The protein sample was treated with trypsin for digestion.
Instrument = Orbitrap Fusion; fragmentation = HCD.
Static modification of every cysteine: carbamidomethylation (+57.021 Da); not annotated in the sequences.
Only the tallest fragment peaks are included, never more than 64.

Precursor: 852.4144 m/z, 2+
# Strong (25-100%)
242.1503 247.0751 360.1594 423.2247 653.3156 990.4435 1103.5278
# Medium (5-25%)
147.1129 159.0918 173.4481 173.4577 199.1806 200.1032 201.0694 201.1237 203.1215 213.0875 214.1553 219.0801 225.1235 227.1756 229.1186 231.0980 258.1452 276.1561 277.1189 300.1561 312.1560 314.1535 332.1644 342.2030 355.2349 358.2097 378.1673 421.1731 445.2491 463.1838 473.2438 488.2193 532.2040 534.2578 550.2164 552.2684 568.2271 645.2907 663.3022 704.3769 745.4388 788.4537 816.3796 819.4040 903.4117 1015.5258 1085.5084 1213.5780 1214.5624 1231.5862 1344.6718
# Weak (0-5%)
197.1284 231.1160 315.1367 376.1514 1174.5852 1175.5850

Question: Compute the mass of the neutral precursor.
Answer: That works out to 1702.814 Da: (m/z − 1.00728) × 2.

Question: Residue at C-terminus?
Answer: Lysine (K)

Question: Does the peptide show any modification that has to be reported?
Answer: No, none to report.

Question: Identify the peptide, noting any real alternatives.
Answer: MDILQLSSYTEFEK
Posterior probability: 0.99
Other contenders: nothing close

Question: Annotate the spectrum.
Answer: y1 (147.11), internal IL-CO (199.18), internal LS (201.12), internal TE-H2O (213.09), internal LQ-CO (214.16), a2 (219.08), internal IL (227.18), internal DI (229.12), internal TE (231.10), internal LQ (242.15), b2 (247.08), y2-H2O (258.15), y2 (276.16), internal EF (277.12), a3 (332.16), internal DIL (342.20), internal ILQ (355.23), b3 (360.16), internal TEF (378.17), y3 (423.22), a4 (445.25), b4 (473.24), y4-H2O (534.26), y4 (552.27), y5 (653.32), y6 (816.38), y7 (903.41), y8 (990.44), y9-H2O (1085.51), y9 (1103.53), y10-H2O (1213.58), y10-NH3 (1214.56), y10 (1231.59), y11 (1344.67)

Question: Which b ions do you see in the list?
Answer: b2, b3 and b4.

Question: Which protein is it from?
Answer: Lon protease (lon, Q8RHK0), residues 479 to 492.